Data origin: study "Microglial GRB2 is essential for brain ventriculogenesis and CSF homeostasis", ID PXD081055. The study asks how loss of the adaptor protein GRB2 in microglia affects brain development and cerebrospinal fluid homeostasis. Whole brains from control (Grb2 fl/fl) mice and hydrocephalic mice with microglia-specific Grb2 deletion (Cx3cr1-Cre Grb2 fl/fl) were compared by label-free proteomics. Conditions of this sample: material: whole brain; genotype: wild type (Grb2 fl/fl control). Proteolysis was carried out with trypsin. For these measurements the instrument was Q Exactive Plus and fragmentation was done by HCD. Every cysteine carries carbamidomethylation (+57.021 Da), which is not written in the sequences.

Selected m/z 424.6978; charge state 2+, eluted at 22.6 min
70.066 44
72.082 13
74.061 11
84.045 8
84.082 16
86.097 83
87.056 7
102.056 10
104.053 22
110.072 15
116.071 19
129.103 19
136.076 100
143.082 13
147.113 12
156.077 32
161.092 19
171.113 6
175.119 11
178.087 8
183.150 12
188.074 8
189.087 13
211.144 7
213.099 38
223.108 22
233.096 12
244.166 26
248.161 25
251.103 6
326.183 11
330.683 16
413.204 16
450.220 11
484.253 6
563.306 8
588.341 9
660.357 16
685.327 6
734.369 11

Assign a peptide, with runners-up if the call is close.
1. YSNSALGH (0.99)

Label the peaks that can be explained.
imm L/I 86.097
imm N 87.056
imm H 110.072
imm Y 136.076
y1 156.077
internal-LG 171.113
y2 213.099
a2 223.108
b2-H2O 233.096
b2 251.103
y3 326.183
y5 484.253
y7 685.327